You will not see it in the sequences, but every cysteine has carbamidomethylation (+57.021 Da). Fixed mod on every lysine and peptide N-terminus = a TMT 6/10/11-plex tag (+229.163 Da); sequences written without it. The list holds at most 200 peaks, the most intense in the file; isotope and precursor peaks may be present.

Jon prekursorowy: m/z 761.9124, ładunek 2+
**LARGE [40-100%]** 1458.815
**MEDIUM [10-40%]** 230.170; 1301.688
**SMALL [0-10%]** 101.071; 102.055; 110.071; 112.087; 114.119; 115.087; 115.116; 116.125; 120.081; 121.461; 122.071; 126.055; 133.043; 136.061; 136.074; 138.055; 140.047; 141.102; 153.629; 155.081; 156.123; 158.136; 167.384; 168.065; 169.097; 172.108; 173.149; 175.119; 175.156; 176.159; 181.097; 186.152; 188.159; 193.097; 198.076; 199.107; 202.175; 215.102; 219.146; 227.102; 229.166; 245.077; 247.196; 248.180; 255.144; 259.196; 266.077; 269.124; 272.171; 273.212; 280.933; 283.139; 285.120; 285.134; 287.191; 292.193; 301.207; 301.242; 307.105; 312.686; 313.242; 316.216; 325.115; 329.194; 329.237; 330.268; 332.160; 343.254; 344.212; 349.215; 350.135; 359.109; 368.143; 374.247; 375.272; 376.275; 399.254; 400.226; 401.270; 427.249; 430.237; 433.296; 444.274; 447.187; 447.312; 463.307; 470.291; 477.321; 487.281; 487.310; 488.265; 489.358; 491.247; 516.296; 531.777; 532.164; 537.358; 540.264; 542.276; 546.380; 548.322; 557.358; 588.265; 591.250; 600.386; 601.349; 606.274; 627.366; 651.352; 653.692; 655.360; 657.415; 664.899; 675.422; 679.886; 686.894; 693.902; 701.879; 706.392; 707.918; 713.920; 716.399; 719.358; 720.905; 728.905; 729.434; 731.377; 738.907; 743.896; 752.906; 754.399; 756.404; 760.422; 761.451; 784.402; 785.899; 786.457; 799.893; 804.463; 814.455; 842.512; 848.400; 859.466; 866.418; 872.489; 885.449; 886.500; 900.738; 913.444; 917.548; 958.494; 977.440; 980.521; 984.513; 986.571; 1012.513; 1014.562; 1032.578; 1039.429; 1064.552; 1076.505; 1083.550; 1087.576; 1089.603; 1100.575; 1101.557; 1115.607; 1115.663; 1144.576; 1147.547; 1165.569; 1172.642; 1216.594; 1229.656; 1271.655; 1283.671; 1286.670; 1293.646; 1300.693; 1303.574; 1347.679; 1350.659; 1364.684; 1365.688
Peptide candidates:
1. GGM(ox)DIEEVAK (0.99)
Mods: oxidation on M3
Formula: C59[13C]8H113N13[15N]2O22S
Precursor mass error: -0.8 ppm
Share of listed intensity explained: 28%
Bonds covered: 9 of 9
From protein: Succinate--CoA ligase [GDP-forming] subunit beta, mitochondrial (NEMVEDRAFT_v1g163681, A7RX31)
Protein positions: 177-186
Organism: Nematostella vectensis
Measured neutral mass: 1521.810 Da
Residues whose order the peaks leave open: none
Marked peaks:
102.055  imm E
230.170  whole tag
259.196  a1
287.191  b1
316.216  a2
344.212  b2
376.275  y1
427.249  b3-CH4SO
447.312  y2
491.247  b3
542.276  b4-CH4SO
546.380  y3
588.265  b4-H2O
606.274  b4
655.360  b5-CH4SO
657.415  y4-H2O
675.422  y4
719.358  b5
752.906  p-H2O²⁺
784.402  b6-CH4SO
786.457  y5-H2O
804.463  y5
848.400  b6
913.444  b7-CH4SO
917.548  y6
977.440  b7
1012.513  b8-CH4SO
1014.562  y7-H2O
1032.578  y7
1076.505  b8
1083.550  b9-CH4SO
1115.607  y8-CH4SO
1147.547  b9

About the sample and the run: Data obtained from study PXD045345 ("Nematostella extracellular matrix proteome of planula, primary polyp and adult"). Source organism: Nematostella vectensis. Sample details: material: decellularized mesoglea (extracellular matrix). The protease here was trypsin. The instrument in this experiment was Q Exactive.